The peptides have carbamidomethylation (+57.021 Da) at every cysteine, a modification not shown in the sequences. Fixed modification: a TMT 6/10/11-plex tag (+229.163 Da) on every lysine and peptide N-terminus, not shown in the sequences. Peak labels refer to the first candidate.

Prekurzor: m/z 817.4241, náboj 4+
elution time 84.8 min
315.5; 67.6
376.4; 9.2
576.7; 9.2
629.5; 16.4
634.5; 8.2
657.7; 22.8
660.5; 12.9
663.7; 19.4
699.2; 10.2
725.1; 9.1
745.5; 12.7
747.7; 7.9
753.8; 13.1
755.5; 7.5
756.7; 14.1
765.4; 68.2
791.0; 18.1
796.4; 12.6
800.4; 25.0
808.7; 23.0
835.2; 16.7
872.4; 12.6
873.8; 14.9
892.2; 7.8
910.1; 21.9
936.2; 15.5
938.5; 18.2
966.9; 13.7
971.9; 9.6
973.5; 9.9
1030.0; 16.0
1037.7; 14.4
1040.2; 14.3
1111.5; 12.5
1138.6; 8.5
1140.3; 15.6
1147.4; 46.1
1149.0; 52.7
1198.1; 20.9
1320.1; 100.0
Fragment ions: 315.5 [y3++], 376.4 [y1], 629.5 [y3], 663.7 [b10++], 699.2 [b11++], 725.1 [y10++], 753.8 [y11++], 791.0 [b13-H2O++], 800.4 [b13++], 835.2 [y12++], 873.8 [y5], 910.1 [b15++], 936.2 [y14++], 966.9 [b16++], 971.9 [y15++], 1040.2 [b17++], 1140.3 [b19++], 1198.1 [b20++ or b9]
Candidates:
  ERVPEAQTGQASDYGLFLSDEDPRK, probability 0.99
Modifications: only the fixed ones; Elemental formula: C136[13C]8H226N36[15N]2O48; Calculated monoisotopic mass: 3265.6621 Da; Mass error: +1.6 ppm; Explained intensity: 40%; Backbone bonds with an ion: 11 of 24; From protein: Talin-2 (TLN2, Q9Y4G6); Position in protein: 36-60; Measured neutral mass: 3265.667 Da

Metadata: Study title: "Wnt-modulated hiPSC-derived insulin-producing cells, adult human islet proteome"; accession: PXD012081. Sample from Homo sapiens. Experimental condition: run type: fraction series; material: hiPSC-derived pancreatic endocrine cells and adult pancreatic islets (mixed in TMT pool); extract: basic pH reversed-phase peptide fraction. The sample was digested using trypsin. MS/MS on Orbitrap Fusion, fragmentation by CID. Fragment tolerance: 0.5 m/z.